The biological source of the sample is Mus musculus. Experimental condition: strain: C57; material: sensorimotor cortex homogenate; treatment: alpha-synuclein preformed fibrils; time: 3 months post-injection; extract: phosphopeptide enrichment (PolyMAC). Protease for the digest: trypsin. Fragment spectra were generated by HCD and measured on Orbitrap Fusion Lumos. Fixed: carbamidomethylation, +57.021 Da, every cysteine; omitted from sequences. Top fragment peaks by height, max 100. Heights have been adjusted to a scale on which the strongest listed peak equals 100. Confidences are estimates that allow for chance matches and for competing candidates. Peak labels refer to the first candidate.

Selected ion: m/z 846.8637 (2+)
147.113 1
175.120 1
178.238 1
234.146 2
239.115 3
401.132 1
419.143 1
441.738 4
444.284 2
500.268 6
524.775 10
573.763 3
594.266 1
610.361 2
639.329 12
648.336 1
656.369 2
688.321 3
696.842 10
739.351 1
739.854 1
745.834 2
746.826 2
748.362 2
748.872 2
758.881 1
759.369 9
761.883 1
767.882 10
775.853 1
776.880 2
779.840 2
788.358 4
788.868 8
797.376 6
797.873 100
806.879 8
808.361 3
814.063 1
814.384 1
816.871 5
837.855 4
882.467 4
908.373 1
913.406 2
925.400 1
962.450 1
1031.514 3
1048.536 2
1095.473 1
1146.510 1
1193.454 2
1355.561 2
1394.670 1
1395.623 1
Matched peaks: precursor-H3PO4²⁺ 797.873, y11-H3PO4²⁺ 639.329, y9-H3PO4²⁺ 524.775, y12-H3PO4²⁺ 696.842, y4 500.268, y7²⁺ 441.738, y7 882.467, precursor-H2O²⁺ 837.855, y9²⁺ 573.763, y11²⁺ 688.321, b10 1193.454, y12²⁺ 745.834, y5 656.369, y9-H3PO4 1048.536, b4-H2O 401.132, b4 419.143, y9 1146.510, b10-H3PO4 1095.473, y1 175.120
Hits:
1) SDDTQPS[Phospho]PERPMPR, secure, 99%
Mods: phosphorylation on S7; Molecular formula: C65H106N21O28PS; Backbone bonds with an ion: 8 of 13; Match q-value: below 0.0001; Protein: RIMS-binding protein 2 (Rimbp2, A0A571BDA2); Residues: 965-978